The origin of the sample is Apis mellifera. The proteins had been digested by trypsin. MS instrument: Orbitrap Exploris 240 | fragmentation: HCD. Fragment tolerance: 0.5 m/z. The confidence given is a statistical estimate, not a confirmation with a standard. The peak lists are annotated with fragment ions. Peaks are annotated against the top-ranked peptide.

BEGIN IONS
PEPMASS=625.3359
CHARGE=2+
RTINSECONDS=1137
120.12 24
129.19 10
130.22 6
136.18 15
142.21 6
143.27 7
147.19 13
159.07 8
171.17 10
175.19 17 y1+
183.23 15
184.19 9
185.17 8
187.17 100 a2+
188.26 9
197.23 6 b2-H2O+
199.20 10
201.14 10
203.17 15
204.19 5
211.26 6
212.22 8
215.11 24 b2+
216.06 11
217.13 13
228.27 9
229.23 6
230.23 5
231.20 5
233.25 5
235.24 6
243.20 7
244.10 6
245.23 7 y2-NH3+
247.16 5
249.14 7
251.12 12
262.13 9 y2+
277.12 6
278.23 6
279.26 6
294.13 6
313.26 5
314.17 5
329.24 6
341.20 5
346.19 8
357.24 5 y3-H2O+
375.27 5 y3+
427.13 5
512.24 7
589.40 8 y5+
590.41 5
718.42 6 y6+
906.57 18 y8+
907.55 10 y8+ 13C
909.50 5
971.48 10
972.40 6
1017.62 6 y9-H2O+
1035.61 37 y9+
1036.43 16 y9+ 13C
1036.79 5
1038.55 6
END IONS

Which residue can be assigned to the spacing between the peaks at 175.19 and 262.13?
A residue mass of 87.03, that of serine (S), matches the observed gap of 86.94.

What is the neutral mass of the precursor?
Take the m/z, subtract 1.00728, multiply what remains by 2, and you get 1248.657 Da.

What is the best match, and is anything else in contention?
- TIESTETIISR (0.99)

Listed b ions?
b2.

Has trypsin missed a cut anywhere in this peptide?
No.

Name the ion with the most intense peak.
Ion a2+ is the peak at m/z 187.17: the first 2 residues (TI), charge 1+, minus CO.

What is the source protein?
Glycogen debranching enzyme (LOC411488, A0A7M7M151), residues 1531 to 1541.